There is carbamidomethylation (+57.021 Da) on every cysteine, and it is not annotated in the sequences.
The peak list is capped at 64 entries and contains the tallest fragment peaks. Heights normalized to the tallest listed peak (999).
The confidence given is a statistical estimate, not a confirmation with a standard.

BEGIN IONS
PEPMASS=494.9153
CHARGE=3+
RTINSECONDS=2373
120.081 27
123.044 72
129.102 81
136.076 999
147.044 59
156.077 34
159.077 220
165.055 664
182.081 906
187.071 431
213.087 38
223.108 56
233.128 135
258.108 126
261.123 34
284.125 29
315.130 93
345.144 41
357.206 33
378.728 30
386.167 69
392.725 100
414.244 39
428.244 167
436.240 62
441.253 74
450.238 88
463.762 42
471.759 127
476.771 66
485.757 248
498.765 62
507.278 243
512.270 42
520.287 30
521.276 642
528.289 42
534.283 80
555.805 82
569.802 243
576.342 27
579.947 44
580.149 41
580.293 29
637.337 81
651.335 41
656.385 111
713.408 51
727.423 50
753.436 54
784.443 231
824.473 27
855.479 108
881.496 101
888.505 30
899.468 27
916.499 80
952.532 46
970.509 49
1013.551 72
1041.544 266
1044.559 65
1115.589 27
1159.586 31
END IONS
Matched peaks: Imm-Y 136.076, a2 159.077, y1 182.081, b2 187.071, int PY-CO 233.128, b3 258.108, int PY 261.123, b4 315.130, y2 345.144, b5 386.167, b10^2 450.238, b11^2 485.757, b12-H2O^2 512.270, b12^2 521.276, b13^2 569.802, b14^2 651.335, b10 899.468, b11 970.509, a12 1013.551, b12 1041.544
ID: DAAGAKSRAAAAPYY
Conf.: 99%
Precursor mass error: -1.5 ppm | Bonds covered: 9 of 14 | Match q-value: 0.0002 | Species: Trichoplusia ni | Precursor neutral mass: 1481.724 Da

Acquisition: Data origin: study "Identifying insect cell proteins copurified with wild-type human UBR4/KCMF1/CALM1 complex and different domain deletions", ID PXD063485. Sample organism: Trichoplusia ni. Conditions of this sample: strain: High Five cells; material: purified recombinant human UBR4/KCMF1/CALM1 complex with copurified insect proteins; extract: HisTrap affinity and size-exclusion purification. Protein cleavage by Asp-N. Acquisition details: instrument Orbitrap Exploris 480, fragmentation HCD.